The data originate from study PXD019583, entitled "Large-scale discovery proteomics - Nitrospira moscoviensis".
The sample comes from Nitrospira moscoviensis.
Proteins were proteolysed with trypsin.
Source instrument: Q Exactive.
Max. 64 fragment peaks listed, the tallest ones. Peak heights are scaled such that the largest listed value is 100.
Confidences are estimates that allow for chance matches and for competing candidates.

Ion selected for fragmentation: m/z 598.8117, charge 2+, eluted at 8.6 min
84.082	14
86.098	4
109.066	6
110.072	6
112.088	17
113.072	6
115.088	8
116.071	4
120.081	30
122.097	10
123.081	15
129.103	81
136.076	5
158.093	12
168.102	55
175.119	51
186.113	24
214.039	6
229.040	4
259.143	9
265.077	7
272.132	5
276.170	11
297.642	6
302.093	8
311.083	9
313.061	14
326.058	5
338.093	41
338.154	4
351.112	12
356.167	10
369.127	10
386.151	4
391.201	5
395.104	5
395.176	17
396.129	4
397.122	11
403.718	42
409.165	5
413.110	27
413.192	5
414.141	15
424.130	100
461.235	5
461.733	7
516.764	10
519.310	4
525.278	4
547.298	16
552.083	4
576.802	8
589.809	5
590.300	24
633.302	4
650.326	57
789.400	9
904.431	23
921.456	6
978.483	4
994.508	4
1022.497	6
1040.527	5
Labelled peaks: imm K-NH3 84.08 | imm R-NH3 112.09 | imm F 120.08 | imm Y 136.08 | y1-NH3 158.09 | y1 175.12 | b2-NH3 259.14 | b2 276.17 | b3 391.20 | y7²⁺ 403.72 | b8²⁺ 461.24 | y9-NH3²⁺ 516.76 | y9²⁺ 525.28 | b4 547.30 | prec-H2O²⁺ 589.81 | prec-NH3²⁺ 590.30 | y6-NH3 633.30 | y6 650.33 | y7-NH3 789.40 | b8-NH3 904.43 | b8 921.46 | a9 994.51 | b9 1022.50
Call: FKDRPGGYTR
Conf.: confident, 99%
PTMs: none | Calculated monoisotopic mass: 1195.6098 Da | Mass error: -0.8 ppm | Backbone bonds with an ion: 6 of 9 | Protein: Large ribosomal subunit protein bL17 (rplQ, A0A0K2GAN0) | Taxon: Nitrospira moscoviensis | Order not shown by the fragments: P5-Y8